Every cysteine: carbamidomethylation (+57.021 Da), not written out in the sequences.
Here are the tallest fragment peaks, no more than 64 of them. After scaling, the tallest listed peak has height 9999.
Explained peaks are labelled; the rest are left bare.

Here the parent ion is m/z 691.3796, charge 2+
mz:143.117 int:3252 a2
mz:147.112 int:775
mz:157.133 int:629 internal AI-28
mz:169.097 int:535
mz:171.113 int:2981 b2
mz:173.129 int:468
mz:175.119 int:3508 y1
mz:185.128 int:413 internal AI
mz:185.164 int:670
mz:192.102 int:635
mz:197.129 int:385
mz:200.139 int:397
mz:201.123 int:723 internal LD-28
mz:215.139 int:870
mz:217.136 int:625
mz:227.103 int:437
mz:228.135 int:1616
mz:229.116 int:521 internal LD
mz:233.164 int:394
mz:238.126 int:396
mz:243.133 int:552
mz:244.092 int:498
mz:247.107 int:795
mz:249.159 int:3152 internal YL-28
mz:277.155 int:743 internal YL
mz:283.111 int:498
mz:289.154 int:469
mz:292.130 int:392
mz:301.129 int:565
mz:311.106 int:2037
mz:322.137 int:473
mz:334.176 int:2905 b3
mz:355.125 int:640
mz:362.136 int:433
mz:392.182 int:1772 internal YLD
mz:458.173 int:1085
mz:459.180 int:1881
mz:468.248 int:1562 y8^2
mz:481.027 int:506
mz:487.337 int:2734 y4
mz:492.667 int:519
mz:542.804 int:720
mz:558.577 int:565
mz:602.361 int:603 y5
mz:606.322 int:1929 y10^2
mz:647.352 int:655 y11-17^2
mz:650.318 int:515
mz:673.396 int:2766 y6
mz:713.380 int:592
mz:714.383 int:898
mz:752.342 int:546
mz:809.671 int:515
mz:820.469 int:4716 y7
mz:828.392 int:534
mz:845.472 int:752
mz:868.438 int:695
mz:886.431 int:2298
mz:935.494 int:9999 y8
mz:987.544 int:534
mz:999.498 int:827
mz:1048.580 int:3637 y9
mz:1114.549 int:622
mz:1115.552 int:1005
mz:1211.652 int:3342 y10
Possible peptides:
1. AVYLDFADAIKR: 99%
Mods: none
Chemical formula: C64H100N16O18
Precursor mass error: +3.3 ppm
Explained intensity: 63%
Cleavages seen: 8 of 11
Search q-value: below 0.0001
Species: Bdellovibrio bacteriovorus
Observed mass: 1380.745 Da
Order not fixed by the main ion series: A1-V2, A9-K11

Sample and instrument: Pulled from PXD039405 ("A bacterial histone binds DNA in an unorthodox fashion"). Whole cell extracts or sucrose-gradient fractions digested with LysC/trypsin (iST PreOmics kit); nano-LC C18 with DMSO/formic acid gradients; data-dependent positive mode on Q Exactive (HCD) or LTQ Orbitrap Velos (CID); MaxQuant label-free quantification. Sample details: organism: Bdellovibrio bacteriovorus; material: cells; extract: whole cell extract; method: Q Exactive, HCD, 120 min gradient. Cleaved with trypsin. Fragmentation used: HCD.